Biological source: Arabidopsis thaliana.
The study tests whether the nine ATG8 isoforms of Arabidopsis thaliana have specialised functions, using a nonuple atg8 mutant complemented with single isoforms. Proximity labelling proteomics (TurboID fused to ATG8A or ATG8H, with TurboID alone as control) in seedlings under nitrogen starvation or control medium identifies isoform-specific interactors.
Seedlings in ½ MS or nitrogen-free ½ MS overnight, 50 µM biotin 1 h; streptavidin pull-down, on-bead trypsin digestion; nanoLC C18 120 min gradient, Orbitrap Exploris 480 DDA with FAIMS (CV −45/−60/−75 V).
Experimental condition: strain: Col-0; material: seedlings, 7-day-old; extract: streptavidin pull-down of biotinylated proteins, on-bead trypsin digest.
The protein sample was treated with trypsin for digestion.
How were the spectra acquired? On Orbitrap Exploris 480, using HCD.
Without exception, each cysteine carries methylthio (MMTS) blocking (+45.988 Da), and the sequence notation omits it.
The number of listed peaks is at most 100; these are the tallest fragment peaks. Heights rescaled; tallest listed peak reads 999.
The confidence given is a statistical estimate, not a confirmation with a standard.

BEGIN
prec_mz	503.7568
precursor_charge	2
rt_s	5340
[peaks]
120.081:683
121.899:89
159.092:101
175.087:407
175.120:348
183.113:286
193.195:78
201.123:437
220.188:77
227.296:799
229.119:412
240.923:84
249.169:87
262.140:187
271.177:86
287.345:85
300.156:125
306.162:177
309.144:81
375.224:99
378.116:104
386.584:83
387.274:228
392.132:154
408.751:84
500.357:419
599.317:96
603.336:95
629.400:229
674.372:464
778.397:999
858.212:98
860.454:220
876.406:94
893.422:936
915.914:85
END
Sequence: LDCELVIR - possible or LDCEIVIR - possible
The sequence fits with Ile and with Leu.
Neutral mass: 1005.499 Da
Identified fragments, assuming the first: 175.120 (y1), 201.123 (a2), 229.119 (b2), 271.177 (y2-NH3), 378.116 (b3), 387.274 (y3), 392.132 (internal CEL), 500.357 (y4), 629.400 (y5), 778.397 (y6), 893.422 (y7)